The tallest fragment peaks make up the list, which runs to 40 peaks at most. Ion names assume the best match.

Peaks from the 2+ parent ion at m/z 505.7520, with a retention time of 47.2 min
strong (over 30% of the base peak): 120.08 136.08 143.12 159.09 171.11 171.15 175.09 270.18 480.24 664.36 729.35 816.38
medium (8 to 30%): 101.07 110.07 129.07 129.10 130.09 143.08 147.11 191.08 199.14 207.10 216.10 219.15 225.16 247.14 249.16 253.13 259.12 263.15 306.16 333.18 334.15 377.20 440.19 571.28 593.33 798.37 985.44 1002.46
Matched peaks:
* 101.07 = a2
* 120.08 = imm. F
* 129.07 = b2
* 129.10 = y1-H2O
* 130.09 = y1-NH3
* 147.11 = y1
* 216.10 = b3
* 333.18 = y3
* 480.24 = y4
* 593.33 = y5
* 664.36 = y6
Peptide: AGSMALFGEK 0.85; or SGAMALFGEK 0.15
Different peptides fit this precursor.
PTMs: none | Bond coverage: 7 of 9 | From protein: Alanine--tRNA ligase (alaS, A0AA87NP49) | Residues: 538-547
Apparently also in the isolation window: VAVVFWSGTGHTEK (3+, m/z 506.60): b2 171.11, b3 270.18, y3 377.20, y5 571.28, y7 729.35, y8 816.38, y9 1002.46

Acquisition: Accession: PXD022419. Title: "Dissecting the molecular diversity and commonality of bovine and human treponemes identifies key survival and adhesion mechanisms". Digestion enzyme: trypsin. Note that the instrument was Q Exactive.